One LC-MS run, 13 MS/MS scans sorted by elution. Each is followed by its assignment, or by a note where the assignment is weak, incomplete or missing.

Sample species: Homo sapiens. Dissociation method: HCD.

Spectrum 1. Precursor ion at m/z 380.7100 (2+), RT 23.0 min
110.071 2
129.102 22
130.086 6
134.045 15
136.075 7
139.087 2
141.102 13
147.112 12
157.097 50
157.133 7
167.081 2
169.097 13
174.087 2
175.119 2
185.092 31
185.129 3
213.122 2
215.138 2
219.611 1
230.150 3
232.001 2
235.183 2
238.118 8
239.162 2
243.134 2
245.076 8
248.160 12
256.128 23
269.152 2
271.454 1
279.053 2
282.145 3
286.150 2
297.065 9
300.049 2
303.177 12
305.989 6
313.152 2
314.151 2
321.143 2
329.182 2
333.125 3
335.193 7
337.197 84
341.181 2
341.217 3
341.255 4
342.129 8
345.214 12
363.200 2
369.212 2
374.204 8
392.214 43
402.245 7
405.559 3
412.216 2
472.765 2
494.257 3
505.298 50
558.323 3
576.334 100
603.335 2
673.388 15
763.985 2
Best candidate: SPALGSTK
Estimated confidence: 0.90
Marked peaks:
- 129.102: y_1-18
- 130.086: y_1-17
- 141.102: internal PA-28
- 147.112: y_1
- 157.097: a_2
- 157.133: internal AL-28
- 167.081: b_2-18
- 169.097: internal PA
- 185.092: b_2
- 185.129: internal AL
- 230.150: y_2-18
- 238.118: b_3-18
- 248.160: y_2
- 256.128: b_3
- 329.182: internal ALGS
- 335.193: y_3
- 337.197: y_7^2+
- 341.217: a_4
- 369.212: b_4
- 374.204: y_4-18
- 392.214: y_4
- 505.298: y_5
- 558.323: y_6-18
- 576.334: y_6
- 673.388: y_7

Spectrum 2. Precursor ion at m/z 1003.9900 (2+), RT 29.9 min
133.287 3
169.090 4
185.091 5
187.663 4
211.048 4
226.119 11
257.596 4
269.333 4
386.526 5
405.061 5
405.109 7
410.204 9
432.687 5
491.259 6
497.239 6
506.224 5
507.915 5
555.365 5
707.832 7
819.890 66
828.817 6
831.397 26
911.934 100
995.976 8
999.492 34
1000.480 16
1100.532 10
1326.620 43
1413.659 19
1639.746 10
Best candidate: LAPSPQSPETPAPQN[+0.9840]QTSR
Estimated confidence: 0.70
Other possibilities: LAPSPQSPETPAPQ[+0.9840]NQTSR, 0.20; other, 0.10
Marked peaks (first sequence):
- 185.091: internal PS
- 226.119: internal PQ
- 410.204: internal PSPQ
- 491.259: y_4
- 497.239: internal PSPQS
- 819.890: y_15^2+
- 831.397: y_7
- 911.934: y_17^2+
- 999.492: y_9
- 1100.532: y_10
- 1326.620: y_12
- 1413.659: y_13

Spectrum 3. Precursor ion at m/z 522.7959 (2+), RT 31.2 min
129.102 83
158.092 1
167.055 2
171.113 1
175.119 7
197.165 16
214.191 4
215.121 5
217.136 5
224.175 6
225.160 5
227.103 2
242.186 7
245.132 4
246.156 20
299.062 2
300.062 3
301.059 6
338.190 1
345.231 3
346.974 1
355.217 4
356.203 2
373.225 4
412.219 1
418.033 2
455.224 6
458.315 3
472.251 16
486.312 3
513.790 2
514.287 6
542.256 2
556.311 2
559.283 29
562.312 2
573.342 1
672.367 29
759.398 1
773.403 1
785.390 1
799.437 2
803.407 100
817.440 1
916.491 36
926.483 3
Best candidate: KIMLSPEAR
Estimated confidence: 0.99
Marked peaks:
- 158.092: y_1-17
- 175.119: y_1
- 214.191: a_2
- 217.136: internal IM-28
- 224.175: b_2-18
- 225.160: b_2-17
- 227.103: internal PE
- 242.186: b_2
- 245.132: internal IM
- 246.156: y_2
- 345.231: a_3
- 355.217: b_3-18
- 356.203: b_3-17
- 373.225: b_3
- 455.224: y_4-17
- 458.315: a_4
- 472.251: y_4
- 486.312: b_4
- 513.790: prec-18^2+
- 514.287: prec-17^2+
- 542.256: y_5-17
- 556.311: b_5-17
- 559.283: y_5
- 573.342: b_5
- 672.367: y_6
- 785.390: y_7-18
- 799.437: b_7
- 803.407: y_7
- 916.491: y_8

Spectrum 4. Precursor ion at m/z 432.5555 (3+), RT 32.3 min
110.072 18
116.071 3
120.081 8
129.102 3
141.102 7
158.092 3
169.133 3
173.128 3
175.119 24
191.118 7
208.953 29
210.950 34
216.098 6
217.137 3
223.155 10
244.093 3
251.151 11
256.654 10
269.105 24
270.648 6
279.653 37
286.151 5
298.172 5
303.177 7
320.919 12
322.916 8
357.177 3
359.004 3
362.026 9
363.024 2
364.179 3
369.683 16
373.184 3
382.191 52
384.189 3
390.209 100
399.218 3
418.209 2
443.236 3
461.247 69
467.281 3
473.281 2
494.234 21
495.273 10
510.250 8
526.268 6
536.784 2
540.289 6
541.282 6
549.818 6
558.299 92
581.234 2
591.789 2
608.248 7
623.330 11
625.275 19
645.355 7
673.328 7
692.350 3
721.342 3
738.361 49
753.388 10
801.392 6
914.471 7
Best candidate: IMHIQDPASQR
Estimated confidence: 0.99
Marked peaks:
- 110.072: Imm-H
- 158.092: y_1-17
- 175.119: y_1
- 216.098: internal SQ
- 217.137: a_2
- 223.155: internal HI-28
- 244.093: internal QD
- 251.151: internal HI
- 269.105: internal MH
- 270.648: y_5-18^2+
- 279.653: y_5^2+
- 286.151: y_2-17
- 303.177: y_2
- 357.177: internal IQD
- 364.179: b_3-18
- 369.683: b_6^2+
- 373.184: y_3-17
- 382.191: b_3
- 384.189: internal PASQ
- 390.209: y_3
- 418.209: b_7^2+
- 443.236: y_4-18
- 461.247: y_4
- 467.281: a_4
- 494.234: internal HIQD
- 495.273: b_4
- 510.250: internal MHIQ
- 526.268: y_9^2+
- 540.289: y_5-18
- 558.299: y_5
- 591.789: y_10^2+
- 623.330: b_5
- 673.328: y_6
- 721.342: b_6-17
- 738.361: b_6
- 801.392: y_7
- 914.471: y_8

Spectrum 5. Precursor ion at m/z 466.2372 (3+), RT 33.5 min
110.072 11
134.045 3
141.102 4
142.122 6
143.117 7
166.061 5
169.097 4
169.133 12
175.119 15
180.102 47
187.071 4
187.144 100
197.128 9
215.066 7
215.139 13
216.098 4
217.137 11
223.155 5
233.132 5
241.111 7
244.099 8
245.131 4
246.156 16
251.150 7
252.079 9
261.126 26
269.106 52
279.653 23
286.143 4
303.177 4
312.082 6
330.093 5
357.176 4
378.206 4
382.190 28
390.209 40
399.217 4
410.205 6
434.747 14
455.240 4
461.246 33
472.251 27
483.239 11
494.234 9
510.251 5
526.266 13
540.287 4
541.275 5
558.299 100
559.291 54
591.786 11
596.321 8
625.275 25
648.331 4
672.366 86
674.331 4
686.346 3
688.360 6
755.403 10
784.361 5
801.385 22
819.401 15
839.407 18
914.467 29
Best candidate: TIMHIQDPASQR
Estimated confidence: 0.99
Marked peaks:
- 110.072: Imm-H
- 141.102: internal PA-28
- 169.097: internal PA
- 175.119: y_1
- 187.144: a_2
- 197.128: b_2-18
- 215.139: b_2
- 216.098: internal SQ
- 217.137: internal IM-28
- 223.155: internal HI-28
- 241.111: internal MH-28
- 245.131: internal IM
- 251.150: internal HI
- 269.106: internal MH
- 279.653: y_5^2+
- 303.177: y_2
- 357.176: internal IQD
- 382.190: internal IMH
- 390.209: y_3
- 455.240: a_4
- 461.246: y_4
- 483.239: b_4
- 494.234: internal HIQD
- 510.251: internal MHIQ
- 526.266: y_9^2+
- 540.287: y_5-18
- 541.275: y_5-17
- 558.299: y_5
- 591.786: y_10^2+
- 596.321: b_5
- 648.331: y_11^2+
- 784.361: y_7-17
- 801.385: y_7
- 839.407: b_7
- 914.467: y_8

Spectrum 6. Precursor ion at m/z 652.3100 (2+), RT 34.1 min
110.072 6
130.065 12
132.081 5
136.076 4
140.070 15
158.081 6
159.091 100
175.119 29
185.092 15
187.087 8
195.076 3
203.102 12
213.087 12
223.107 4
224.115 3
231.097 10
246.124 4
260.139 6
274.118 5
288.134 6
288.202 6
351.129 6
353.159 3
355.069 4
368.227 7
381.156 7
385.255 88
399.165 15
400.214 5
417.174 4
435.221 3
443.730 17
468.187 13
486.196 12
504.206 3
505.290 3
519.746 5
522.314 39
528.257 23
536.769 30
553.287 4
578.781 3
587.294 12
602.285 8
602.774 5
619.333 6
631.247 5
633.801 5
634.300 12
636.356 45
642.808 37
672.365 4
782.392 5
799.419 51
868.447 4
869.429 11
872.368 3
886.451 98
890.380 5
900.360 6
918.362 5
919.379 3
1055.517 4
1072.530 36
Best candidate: ETWSYNHPIR via the M+1 peak
Estimated confidence: 0.90
Marked peaks:
- 110.072: Imm-H
- 136.076: Imm-Y
- 159.091: Imm-W
- 175.119: y_1
- 203.102: a_2
- 213.087: b_2-18
- 231.097: b_2
- 246.124: internal WS-28
- 260.139: internal TW-28
- 274.118: internal WS
- 288.134: internal TW
- 288.202: y_2
- 368.227: y_3-17
- 385.255: y_3
- 399.165: b_3-18
- 400.214: y_6^2+
- 417.174: b_3
- 435.221: y_7-17^2+
- 443.730: y_7^2+
- 486.196: b_4-18
- 504.206: b_4
- 505.290: y_4-17
- 522.314: y_4
- 528.257: y_8-17^2+
- 536.769: y_8^2+
- 578.781: y_9-17^2+
- 587.294: y_9^2+
- 619.333: y_5-17
- 636.356: y_5
- 642.808: prec-18^2+
- 782.392: y_6-17
- 799.419: y_6
- 868.447: y_7-18
- 869.429: y_7-17
- 886.451: y_7
- 900.360: b_7-18
- 1072.530: y_8

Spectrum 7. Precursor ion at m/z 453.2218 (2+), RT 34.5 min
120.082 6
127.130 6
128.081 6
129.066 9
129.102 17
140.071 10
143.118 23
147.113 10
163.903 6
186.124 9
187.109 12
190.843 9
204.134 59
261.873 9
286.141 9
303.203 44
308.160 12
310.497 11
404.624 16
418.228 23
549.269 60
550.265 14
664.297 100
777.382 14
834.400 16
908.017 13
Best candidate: AGLDMDVGK
Estimated confidence: 0.99
Marked peaks:
- 129.066: b_2
- 129.102: y_1-18
- 147.113: y_1
- 186.124: y_2-18
- 187.109: y_2-17
- 204.134: y_2
- 286.141: internal GLD
- 303.203: y_3
- 418.228: y_4
- 549.269: y_5
- 664.297: y_6
- 777.382: y_7
- 834.400: y_8

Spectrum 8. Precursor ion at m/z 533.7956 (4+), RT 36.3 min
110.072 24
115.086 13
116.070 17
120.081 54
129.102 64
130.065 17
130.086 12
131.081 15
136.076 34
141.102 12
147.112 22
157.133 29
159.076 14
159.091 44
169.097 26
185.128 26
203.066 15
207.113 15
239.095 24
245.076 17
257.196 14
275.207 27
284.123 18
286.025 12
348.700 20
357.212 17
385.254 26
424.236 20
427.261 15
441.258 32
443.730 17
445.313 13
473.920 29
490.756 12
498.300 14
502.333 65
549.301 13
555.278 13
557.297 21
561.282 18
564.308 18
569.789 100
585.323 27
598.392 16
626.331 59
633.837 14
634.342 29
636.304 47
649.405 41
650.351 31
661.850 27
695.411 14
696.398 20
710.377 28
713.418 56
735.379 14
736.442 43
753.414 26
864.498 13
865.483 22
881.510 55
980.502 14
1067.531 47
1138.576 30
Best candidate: KKVLEDPAIASDESFGAVKK
Estimated confidence: 0.99
Marked peaks:
- 120.081: Imm-F
- 129.102: b_2^2+
- 130.086: y_1-17
- 131.081: internal AS-28
- 141.102: internal PA-28
- 147.112: y_1
- 157.133: internal AI-28
- 159.076: internal AS
- 169.097: internal PA
- 185.128: internal AI
- 203.066: internal SD
- 245.076: internal ED
- 257.196: b_2
- 275.207: y_2
- 284.123: internal DPA
- 348.700: b_6-17^2+
- 357.212: b_6^2+
- 424.236: y_8-18^2+
- 441.258: b_8^2+
- 445.313: y_4
- 473.920: y_14^3+
- 490.756: y_9^2+
- 502.333: y_5
- 555.278: y_16^3+
- 561.282: y_11-17^2+
- 569.789: y_11^2+
- 598.392: b_5
- 626.331: y_12^2+
- 634.342: b_12^2+
- 649.405: y_6
- 661.850: y_13^2+
- 695.411: b_6-18
- 696.398: b_6-17
- 710.377: y_14^2+
- 713.418: b_6
- 736.442: y_7
- 865.483: y_8
- 881.510: b_8
- 980.502: y_9
- 1067.531: y_10
- 1138.576: y_11

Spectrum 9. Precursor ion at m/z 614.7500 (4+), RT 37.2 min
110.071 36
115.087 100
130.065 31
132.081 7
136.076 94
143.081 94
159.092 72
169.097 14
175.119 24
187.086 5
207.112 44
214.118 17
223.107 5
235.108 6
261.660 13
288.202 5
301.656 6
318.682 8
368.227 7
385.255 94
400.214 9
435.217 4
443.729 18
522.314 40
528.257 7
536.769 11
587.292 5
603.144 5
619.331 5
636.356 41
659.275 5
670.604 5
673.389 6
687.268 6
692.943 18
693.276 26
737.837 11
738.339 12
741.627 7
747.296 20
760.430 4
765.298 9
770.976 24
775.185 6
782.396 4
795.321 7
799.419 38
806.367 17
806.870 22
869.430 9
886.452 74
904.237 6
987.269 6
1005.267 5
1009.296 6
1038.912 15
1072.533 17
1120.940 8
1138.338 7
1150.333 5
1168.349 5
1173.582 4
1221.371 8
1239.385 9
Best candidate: [+43.0058]-YC[+57.0215]C[+57.0215]SAC[+57.0215]HGDETWSYNHPIR
Estimated confidence: 0.90
Marked peaks:
- 110.071: Imm-H
- 136.076: Imm-Y
- 159.092: Imm-W
- 175.119: y_1
- 261.660: y_4^2+
- 288.202: y_2
- 318.682: y_5^2+
- 368.227: y_3-17
- 385.255: y_3
- 400.214: y_6^2+
- 435.217: y_7-17^2+
- 443.729: y_7^2+
- 522.314: y_4
- 528.257: y_8-17^2+
- 536.769: y_8^2+
- 587.292: y_9^2+
- 619.331: y_5-17
- 636.356: y_5
- 737.837: y_12^2+
- 738.339: y_12^2+ 13C
- 782.396: y_6-17
- 799.419: y_6
- 806.367: y_13^2+
- 806.870: y_13^2+ 13C
- 869.430: y_7-17
- 886.452: y_7
- 1072.533: y_8
- 1173.582: y_9

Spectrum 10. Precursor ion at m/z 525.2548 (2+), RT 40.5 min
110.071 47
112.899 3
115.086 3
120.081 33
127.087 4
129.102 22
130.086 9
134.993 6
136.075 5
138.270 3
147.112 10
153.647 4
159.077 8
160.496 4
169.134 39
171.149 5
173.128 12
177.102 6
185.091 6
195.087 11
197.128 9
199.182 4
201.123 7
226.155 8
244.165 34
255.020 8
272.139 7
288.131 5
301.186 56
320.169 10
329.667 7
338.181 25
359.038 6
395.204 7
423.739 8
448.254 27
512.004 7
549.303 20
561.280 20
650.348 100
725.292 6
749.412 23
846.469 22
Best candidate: [+43.0058]-C[+57.0215]PVTTFGPK
Estimated confidence: 0.99
Marked peaks:
- 120.081: Imm-F
- 129.102: y_1-18
- 130.086: y_1-17
- 147.112: y_1
- 169.134: internal PV-28
- 173.128: internal VT-28
- 197.128: internal PV
- 201.123: internal VT
- 226.155: y_2-18
- 244.165: y_2
- 301.186: y_3
- 423.739: y_8^2+
- 448.254: y_4
- 549.303: y_5
- 650.348: y_6
- 749.412: y_7
- 846.469: y_8

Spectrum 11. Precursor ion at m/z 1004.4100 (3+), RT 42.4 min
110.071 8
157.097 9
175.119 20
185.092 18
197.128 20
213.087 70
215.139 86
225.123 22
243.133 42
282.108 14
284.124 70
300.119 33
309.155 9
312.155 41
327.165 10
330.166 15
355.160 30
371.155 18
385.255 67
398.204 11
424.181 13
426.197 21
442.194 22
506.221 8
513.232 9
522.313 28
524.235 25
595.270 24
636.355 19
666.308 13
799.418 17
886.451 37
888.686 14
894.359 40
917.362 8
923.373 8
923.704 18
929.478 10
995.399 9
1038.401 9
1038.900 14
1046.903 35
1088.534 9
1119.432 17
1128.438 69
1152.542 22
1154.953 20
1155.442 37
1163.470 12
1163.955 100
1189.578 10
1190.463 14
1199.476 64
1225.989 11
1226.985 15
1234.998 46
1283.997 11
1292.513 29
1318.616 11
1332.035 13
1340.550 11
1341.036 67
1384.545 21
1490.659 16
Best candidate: ELSPDAAAYC[+57.0215]C[+57.0215]SAC[+57.0215]HGDETWSYNHPI
Estimated confidence: 0.60
Other possibilities: other, 0.40
Marked peaks:
- 110.071: Imm-H
- 215.139: a_2
- 225.123: b_2-18
- 243.133: b_2
- 282.108: internal SPD-18
- 284.124: internal PDA
- 300.119: internal SPD
- 312.155: b_3-18
- 330.166: b_3
- 355.160: internal PDAA
- 371.155: internal SPDA
- 426.197: internal PDAAA
- 524.235: b_5-18
- 595.270: b_6-18
- 666.308: b_7-18
- 1038.401: y_17-18^2+
- 1038.900: y_17-17^2+
- 1155.442: y_19-18^2+
- 1226.985: y_21-17^2+
- 1283.997: y_22-18^2+

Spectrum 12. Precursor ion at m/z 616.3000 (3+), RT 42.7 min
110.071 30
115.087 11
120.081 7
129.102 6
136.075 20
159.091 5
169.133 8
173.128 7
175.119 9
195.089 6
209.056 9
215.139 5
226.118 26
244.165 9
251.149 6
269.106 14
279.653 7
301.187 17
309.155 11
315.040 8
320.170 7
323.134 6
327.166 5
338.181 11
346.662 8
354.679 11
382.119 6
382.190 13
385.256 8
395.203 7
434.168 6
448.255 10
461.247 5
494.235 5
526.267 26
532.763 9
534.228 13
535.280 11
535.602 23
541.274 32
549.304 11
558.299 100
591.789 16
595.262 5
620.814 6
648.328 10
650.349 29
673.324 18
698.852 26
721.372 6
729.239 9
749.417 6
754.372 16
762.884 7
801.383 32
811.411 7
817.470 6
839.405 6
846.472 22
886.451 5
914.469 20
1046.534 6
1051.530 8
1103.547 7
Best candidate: [-17.0265]-QNPQTIMHIQDPASQR
Estimated confidence: 0.99
Marked peaks:
- 110.071: Imm-H
- 175.119: y_1
- 209.056: b_2-17
- 215.139: internal TI
- 226.118: internal PQ
- 251.149: internal HI
- 269.106: internal MH
- 279.653: y_5^2+
- 309.155: internal PQT-18
- 323.134: b_3
- 327.166: internal PQT
- 382.190: internal IMH
- 434.168: b_4-17
- 461.247: y_4
- 494.235: internal HIQD
- 526.267: y_9^2+
- 534.228: b_5-18
- 541.274: y_5-17
- 558.299: y_5
- 591.789: y_10^2+
- 648.328: y_11^2+
- 673.324: y_6
- 698.852: y_12^2+
- 754.372: y_13-17^2+
- 762.884: y_13^2+
- 801.383: y_7
- 811.411: y_14^2+
- 914.469: y_8
- 1051.530: y_9

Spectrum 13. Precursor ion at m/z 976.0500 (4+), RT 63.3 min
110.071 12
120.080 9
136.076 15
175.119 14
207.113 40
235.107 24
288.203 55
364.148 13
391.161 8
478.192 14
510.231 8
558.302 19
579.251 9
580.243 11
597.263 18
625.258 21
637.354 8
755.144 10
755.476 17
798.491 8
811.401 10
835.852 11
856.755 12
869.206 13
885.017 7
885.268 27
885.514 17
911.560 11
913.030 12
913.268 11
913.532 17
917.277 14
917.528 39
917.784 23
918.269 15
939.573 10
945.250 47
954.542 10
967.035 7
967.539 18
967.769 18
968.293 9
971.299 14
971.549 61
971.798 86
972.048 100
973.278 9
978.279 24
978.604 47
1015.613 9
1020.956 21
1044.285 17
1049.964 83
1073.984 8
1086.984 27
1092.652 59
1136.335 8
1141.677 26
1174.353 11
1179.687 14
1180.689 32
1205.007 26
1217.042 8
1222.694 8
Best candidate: SFENFQSQVTQVIEGNAAVVLRSRLKVRVVKELR via the M+1 peak
Estimated confidence: 0.55
Other possibilities: SFENFQSQVTQVIEGN[+0.9840]AAVVLRSRLKVRVVKELR, 0.10; SFENFQSQ[+0.9840]VTQVIEGNAAVVLRSRLKVRVVKELR, 0.05; SFENFQSQVTQ[+0.9840]VIEGNAAVVLRSRLKVRVVKELR, 0.05; other, 0.25
Marked peaks (first sequence):
- 120.080: Imm-F
- 175.119: y_1
- 207.113: a_2
- 235.107: b_2
- 288.203: y_2
- 364.148: b_3
- 391.161: internal FEN
- 478.192: b_4
- 597.263: a_5
- 625.258: b_5
- 755.144: y_20^3+
- 755.476: y_20^3+ 13C
- 835.852: y_22^3+
- 885.017: y_31^4+
- 885.268: y_31^4+ 13C
- 885.514: y_31^4+ 13C2
- 911.560: y_24^3+
- 917.277: y_32^4+
- 917.528: y_32^4+ 13C
- 917.784: y_32^4+ 13C2
- 945.250: y_25^3+
- 971.299: prec-18^4+
- 971.549: prec-17^4+
- 971.798: prec-17^4+ 13C
- 972.048: prec-17^4+ 13C2
- 978.279: y_26^3+
- 1020.956: y_27^3+
- 1049.964: y_28^3+
- 1092.652: y_29^3+
- 1141.677: y_30^3+
- 1179.687: y_31^3+
- 1205.007: b_32^3+
- 1222.694: y_32^3+